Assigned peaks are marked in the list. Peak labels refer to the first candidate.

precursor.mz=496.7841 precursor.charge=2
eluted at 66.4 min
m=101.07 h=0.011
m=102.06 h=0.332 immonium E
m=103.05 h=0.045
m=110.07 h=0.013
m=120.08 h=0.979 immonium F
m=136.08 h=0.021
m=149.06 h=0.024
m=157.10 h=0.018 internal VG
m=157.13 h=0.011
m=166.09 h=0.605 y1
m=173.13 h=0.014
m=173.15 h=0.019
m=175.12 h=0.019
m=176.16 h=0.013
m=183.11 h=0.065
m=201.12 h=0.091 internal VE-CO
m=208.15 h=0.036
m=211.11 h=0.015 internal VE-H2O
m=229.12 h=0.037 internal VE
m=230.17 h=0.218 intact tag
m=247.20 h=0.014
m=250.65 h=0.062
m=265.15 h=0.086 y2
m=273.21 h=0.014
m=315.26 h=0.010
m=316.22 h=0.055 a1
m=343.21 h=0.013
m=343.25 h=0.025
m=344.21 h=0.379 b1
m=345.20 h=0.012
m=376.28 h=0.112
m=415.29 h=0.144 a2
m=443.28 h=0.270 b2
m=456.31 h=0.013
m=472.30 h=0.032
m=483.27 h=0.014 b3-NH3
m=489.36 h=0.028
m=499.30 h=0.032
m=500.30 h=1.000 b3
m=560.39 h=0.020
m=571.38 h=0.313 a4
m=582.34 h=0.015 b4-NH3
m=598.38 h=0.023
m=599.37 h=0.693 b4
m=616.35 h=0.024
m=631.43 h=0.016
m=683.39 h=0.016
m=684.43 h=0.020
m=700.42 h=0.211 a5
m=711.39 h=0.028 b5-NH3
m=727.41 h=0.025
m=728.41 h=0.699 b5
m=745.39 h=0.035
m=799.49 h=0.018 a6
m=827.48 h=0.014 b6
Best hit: (+229.16)-NVGVEVF (0.99)
Mods: a TMT 6/10/11-plex tag on the N-terminus
Chemical formula: C43[13C]4H74N9[15N]O13
Calculated monoisotopic mass: 991.5541 Da
Cleavages seen: 6 of 6
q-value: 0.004
Species: Homo sapiens
Specificity: one end was not made by the enzyme

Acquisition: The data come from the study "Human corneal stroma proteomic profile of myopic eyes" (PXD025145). This sample is of Homo sapiens origin. Sample conditions: run type: fraction series; material: corneal stroma tissue (surgical lenticule); clinical group: myopia; tmt channels: low myopia (3 pools) and high myopia (3 pools); fraction: fraction 5. Cleaved with trypsin. The peptide ions were fragmented by HCD; the mass spectrometer was Q Exactive.